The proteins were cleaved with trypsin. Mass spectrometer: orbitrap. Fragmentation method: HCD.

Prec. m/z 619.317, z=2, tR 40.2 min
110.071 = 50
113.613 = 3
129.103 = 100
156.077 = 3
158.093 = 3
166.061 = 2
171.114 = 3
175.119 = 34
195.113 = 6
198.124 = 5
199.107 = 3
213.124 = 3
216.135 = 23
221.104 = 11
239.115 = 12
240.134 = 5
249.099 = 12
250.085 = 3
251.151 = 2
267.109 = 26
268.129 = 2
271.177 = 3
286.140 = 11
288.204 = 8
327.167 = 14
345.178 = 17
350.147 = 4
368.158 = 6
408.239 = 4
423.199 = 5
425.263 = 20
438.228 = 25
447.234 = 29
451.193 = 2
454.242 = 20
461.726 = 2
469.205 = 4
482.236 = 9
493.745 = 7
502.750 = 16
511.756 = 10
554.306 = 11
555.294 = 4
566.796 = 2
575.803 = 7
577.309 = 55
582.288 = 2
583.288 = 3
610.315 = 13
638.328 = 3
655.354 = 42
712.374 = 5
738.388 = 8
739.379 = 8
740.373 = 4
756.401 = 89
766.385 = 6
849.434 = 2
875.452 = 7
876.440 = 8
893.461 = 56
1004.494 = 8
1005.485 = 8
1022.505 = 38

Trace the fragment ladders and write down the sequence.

Neutral precursor mass: 1236.619 Da, from m/z 619.317 at charge 2+.

y series (read from the C-terminus; start 19.018, water plus a proton):
y1 175.119: +156.101 = R
y2 288.204: +113.085 = L/I
y3 425.263: +137.059 = H
y4 554.306: +129.043 = E
y5 655.354: +101.048 = T
y6 756.401: +101.047 = T
y7 893.461: +137.060 = H
y8 1022.505: +129.044 = E
The whole peptide (MH+) lies 215.12 above the last y ion, matching tentatively K + S, order unknown

The b series is read from the N-terminus and starts from a proton (1.007):
b2 216.135: +215.128 = tentatively K + S, order unknown
b3 345.178: +129.043 = E
b4 482.236: +137.058 = H
b5 583.288: +101.052 = T

What the steps support is [215.128 Da]EHTTEHLR; they leave the rest open. L = Leu or Ile.

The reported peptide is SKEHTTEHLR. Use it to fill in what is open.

The gap of 215.128 is SK, calculated 215.127.
The whole peptide comes to 1236.621 Da, against 1236.619 measured.

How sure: 0.99
Peak labels: imm H = 110.071 | y(1)-NH3 = 158.093 | y(1) = 175.119 | b(2)-H2O = 198.124 | b(2)-NH3 = 199.107 | b(2) = 216.135 | internal HT-H2O = 221.104 | internal HT = 239.115 | internal EH-H2O = 249.099 | internal HL = 251.151 | internal EH = 267.109 | y(2)-NH3 = 271.177 | y(2) = 288.204 | b(3)-H2O = 327.167 | b(3) = 345.178 | internal EHT-H2O = 350.147 | internal EHT = 368.158 | y(3)-NH3 = 408.239 | y(3) = 425.263 | y(7)-H2O++ = 438.228 | y(7)++ = 447.234 | a(4) = 454.242 | internal EHTT = 469.205 | b(4) = 482.236 | y(8)-H2O++ = 502.750 | y(8)++ = 511.756 | y(4) = 554.306 | a(5) = 555.294 | y(9)-H2O++ = 566.796 | y(9)++ = 575.803 | b(5) = 583.288 | precursor-H2O++ = 610.315 | y(5)-NH3 = 638.328 | y(5) = 655.354 | y(6)-H2O = 738.388 | y(6)-NH3 = 739.379 | y(6) = 756.401 | y(7)-H2O = 875.452 | y(7)-NH3 = 876.440 | y(7) = 893.461 | y(8)-H2O = 1004.494 | y(8)-NH3 = 1005.485 | y(8) = 1022.505